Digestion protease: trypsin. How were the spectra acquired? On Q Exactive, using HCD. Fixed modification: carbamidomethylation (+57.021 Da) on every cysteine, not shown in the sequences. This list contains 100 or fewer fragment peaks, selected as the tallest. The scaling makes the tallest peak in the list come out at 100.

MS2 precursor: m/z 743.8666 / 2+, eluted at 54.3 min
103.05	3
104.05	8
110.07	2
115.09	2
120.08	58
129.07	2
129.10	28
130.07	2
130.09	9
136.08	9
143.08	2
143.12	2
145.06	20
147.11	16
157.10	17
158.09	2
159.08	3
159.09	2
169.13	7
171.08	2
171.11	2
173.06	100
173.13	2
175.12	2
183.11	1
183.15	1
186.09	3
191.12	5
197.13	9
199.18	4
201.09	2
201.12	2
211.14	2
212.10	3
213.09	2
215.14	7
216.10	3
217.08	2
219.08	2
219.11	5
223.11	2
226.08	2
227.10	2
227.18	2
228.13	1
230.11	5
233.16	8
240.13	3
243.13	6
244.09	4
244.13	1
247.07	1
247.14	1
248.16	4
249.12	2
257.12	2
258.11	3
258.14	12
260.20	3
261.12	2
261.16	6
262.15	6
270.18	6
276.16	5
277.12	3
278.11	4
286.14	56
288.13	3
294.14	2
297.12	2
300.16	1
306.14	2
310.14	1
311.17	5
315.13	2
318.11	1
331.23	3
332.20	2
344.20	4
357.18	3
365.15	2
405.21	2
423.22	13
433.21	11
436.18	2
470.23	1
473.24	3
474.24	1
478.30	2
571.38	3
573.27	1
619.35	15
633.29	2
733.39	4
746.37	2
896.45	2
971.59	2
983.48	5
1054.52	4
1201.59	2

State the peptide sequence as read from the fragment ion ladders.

Converting the precursor at m/z 743.8666 (2+) to neutral mass gives 1485.719 Da.

Series: y; read from: C-terminus; start: water plus a proton (19.018):
y1 147.11: +128.09 = K
y2 276.16: +129.05 = E
y3 423.22: +147.06 = F
y5 619.35: +196.13 = a gap that fits P + V (order open)
y6 733.39: +114.04 = N
y7 896.45: +163.06 = Y
y8 983.48: +87.03 = S
y9 1054.52: +71.04 = A
y10 1201.59: +147.07 = F
Gap between the last y ion and the whole peptide (MH+): 285.14 = a gap that fits E + R, or V + W (order open)

Starting from a proton (1.007), the b series reads from the N-terminus:
b 173.06: +172.05 = a gap that fits D + G (order open)
b 286.14: +113.08 = L/I
b 433.21: +147.07 = F

Together the steps give <172.05>LFASYN<196.13>FEK, with each open stretch written as its mass. Each L may be isoleucine.

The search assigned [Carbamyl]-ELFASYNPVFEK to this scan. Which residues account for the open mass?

172.05 = [Carbamyl]-E (calculated 172.048)
196.13 = PV (calculated 196.121)
Peptide mass: 1485.714 Da (calculated).

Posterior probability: 90%
Fragment matches: {"immonium F": 120.08, "y1-H2O": 129.10, "y1-NH3": 130.09, "immonium Y": 136.08, "a1": 145.06, "y1": 147.11, "int(AS)": 159.08, "int(PV-CO)": 169.13, "b1": 173.06, "int(FA-CO)": 191.12, "int(PV)": 197.13, "int(NP)": 212.10, "int(FA)": 219.11, "int(LF-CO)": 233.16, "int(VF)": 247.14, "int(FE-CO)": 249.12, "a2": 258.14, "int(LF)": 261.16, "y2": 276.16, "int(FE)": 277.12, "int(YN)": 278.11, "b2": 286.14, "int(FAS-H2O)": 288.13, "int(FAS)": 306.14, "int(NPV)": 311.17, "int(LFA)": 332.20, "int(PVF)": 344.20, "int(SYN)": 365.15, "a3": 405.21, "y3": 423.22, "b3": 433.21, "int(ASYN)": 436.18, "int(PVFE)": 473.24, "int(YNPV)": 474.24, "b5-H2O": 573.27, "y5": 619.35, "y6": 733.39, "y7": 896.45, "y8": 983.48, "y9": 1054.52, "y10": 1201.59}